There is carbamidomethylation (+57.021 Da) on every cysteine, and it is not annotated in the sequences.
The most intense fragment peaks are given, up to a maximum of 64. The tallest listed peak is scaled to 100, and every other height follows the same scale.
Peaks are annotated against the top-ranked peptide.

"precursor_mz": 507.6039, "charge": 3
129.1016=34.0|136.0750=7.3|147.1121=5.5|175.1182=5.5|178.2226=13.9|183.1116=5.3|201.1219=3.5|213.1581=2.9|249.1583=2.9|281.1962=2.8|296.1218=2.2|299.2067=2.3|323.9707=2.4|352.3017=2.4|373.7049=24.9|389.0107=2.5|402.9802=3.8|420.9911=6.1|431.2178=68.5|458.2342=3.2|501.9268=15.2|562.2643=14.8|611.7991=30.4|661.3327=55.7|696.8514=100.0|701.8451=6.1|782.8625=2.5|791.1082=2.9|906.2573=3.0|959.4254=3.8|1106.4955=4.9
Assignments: {"175.1182": "y1", "183.1116": "b2-NH3", "281.1962": "b3-H2O", "299.2067": "b3", "373.7049": "y6^2+", "431.2178": "y7^2+", "501.9268": "precursor-NH3^3+", "562.2643": "y9^2+", "611.7991": "y10^2+", "661.3327": "y11^2+", "696.8514": "y12^2+", "959.4254": "y8-NH3", "1106.4955": "y9-NH3"}
ID: KAVVFDDRWASAR (0.99)
Calculated mass: 1519.7896 Da
Mass error: +0.2 ppm
Share of listed intensity explained: 76%
Bonds covered: 7 of 12
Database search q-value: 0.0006
Taxon: Mycolicibacterium smegmatis
Neutral mass: 1519.790 Da

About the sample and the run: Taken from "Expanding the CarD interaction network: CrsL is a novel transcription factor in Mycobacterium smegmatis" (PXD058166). Material from Mycolicibacterium smegmatis was analysed. Sample conditions: material: cells; genotype: CarD-FLAG; treatment: anhydrotetracycline induction; dose: 1 ng/mL anhydrotetracycline; time: exponential phase (6 h); medium: Middlebrook 7H9 with 0.2% glycerol and 0.05% Tween 80; extract: anti-FLAG immunoprecipitation eluate. The protease here was trypsin. For these measurements the instrument was Orbitrap Fusion Lumos and fragmentation was done by HCD.